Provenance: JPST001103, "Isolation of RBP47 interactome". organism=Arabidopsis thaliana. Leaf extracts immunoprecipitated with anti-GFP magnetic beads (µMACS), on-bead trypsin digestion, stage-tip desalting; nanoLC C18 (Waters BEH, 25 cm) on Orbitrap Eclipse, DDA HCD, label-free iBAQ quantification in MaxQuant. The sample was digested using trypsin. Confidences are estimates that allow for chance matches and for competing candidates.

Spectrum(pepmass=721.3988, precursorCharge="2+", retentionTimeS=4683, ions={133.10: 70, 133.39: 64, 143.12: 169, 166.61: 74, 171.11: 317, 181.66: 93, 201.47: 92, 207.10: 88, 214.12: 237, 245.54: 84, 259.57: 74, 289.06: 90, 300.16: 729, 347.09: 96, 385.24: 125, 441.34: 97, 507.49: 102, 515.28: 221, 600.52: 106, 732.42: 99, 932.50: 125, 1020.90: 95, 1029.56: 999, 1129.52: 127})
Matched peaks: y8+ at 732.42, y10+ at 932.50, y11+ at 1029.56, y11++ at 515.28, b2+ at 171.11, b3+ at 300.16, a2+ at 143.12
First choice: VAEIPAEGLSGLGTK
Probability: 90%
Formula: C63H108N16O22
Theoretical neutral mass: 1440.7824 Da
Error: +0.4 ppm
Neutral mass: 1440.783 Da
Cleavage: one end was not made by the enzyme